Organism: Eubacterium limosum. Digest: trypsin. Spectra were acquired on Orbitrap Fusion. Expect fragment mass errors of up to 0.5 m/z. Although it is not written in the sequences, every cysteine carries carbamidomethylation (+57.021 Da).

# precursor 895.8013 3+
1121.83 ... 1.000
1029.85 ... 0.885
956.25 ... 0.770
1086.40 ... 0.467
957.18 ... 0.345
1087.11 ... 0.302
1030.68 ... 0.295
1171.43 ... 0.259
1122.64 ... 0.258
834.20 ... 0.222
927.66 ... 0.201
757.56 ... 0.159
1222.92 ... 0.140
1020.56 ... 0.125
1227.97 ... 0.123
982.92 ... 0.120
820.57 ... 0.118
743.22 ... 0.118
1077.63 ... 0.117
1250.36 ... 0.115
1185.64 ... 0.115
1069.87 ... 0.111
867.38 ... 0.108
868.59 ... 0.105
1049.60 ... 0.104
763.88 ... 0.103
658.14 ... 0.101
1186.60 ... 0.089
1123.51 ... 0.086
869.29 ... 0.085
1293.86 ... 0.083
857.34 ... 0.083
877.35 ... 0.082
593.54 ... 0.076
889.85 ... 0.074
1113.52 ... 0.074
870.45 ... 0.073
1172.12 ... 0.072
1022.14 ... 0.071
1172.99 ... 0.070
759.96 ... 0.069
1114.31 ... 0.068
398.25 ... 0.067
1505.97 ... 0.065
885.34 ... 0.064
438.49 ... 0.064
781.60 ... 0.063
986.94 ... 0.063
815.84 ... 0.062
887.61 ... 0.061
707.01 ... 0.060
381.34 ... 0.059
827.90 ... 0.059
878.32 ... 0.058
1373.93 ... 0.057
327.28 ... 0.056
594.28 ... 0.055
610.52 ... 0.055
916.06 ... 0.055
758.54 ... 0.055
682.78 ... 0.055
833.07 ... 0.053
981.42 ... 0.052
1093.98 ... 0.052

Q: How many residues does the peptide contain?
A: It has 25 residues.

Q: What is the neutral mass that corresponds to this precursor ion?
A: It is 2684.382 Da, since (m/z − 1.00728) × 3 gives that value.

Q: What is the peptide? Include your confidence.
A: VSGTVAIFGTLLNVKPVMHMDNEGR (confident, 98%)

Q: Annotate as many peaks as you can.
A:
1121.83 y20++
1029.85 y18++
956.25 y17++
1086.40 y19++
1171.43 y21++
834.20 y23+++
927.66 y16++
757.56 b8-H2O
1020.56 y18-H2O++
1227.97 b23++
982.92 b19++
820.57 y14++
1250.36 y23++
1185.64 y10
763.88 y13++
1186.60 y10 isotope
1293.86 y24++
877.35 y15++
593.54 y10++
889.85 prec-H2O+++
707.01 y12++
327.28 b4-H2O
758.54 b8-H2O isotope

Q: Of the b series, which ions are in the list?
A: b19 and b23.

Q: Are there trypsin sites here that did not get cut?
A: There are none.